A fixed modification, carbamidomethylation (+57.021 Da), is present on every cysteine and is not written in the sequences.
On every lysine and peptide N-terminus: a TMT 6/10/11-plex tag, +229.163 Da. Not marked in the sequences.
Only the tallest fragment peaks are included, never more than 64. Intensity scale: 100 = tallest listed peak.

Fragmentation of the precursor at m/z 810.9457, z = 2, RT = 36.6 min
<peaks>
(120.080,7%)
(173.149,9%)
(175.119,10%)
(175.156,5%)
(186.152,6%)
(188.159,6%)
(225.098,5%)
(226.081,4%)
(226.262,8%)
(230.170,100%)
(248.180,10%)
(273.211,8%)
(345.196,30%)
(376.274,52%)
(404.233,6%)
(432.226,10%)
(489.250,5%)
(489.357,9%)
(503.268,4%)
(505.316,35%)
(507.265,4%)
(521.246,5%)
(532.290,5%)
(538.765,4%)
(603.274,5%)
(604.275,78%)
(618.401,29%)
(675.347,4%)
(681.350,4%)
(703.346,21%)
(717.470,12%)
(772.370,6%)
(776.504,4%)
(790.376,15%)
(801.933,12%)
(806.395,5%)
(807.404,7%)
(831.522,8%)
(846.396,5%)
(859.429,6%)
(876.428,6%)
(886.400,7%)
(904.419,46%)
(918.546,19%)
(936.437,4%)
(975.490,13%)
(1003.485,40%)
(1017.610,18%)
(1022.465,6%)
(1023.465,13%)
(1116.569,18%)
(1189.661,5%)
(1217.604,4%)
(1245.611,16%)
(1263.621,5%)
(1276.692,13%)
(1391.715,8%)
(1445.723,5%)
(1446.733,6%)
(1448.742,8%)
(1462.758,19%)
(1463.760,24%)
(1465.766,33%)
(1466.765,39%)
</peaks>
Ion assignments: y1 = 376.27 | y2 = 505.32 | y3 = 618.40 | y4 = 717.47 | y6 = 918.55 | y7 = 1017.61 | y9 = 1189.66 | y10 = 1276.69 | b1 = 345.20 | b2 = 432.23 | b3 = 489.25 | b4 = 604.28 | b5 = 703.35 | b6 = 790.38 | b7 = 904.42 | b8 = 1003.49 | b9 = 1116.57 | b10 = 1245.61 | b6-H2O = 772.37 | b7-H2O = 886.40 | a2 = 404.23 | a5 = 675.35 | a7 = 876.43 | a8 = 975.49 | precursor-H2O 2+ = 801.93 | tag ion = 230.17
Suggested sequence: DSGDVSNVIEK (confidence 99%)
Precursor mass error: -0.2 ppm
Matched intensity: 65%
Bond coverage: 10 of 10
Source protein: Rho-related BTB domain-containing protein 3 (RHOBTB3, O94955)
Location: 367-377

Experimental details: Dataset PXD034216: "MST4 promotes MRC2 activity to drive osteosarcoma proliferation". Sample from Homo sapiens. The sample: strain: SaOS-2; material: osteosarcoma cells; tmt mix: MST4 overexpression and empty vector control, three replicates each. Proteins were cut into peptides with trypsin. The fragmentation method was HCD, and the measurements were made on Orbitrap Fusion.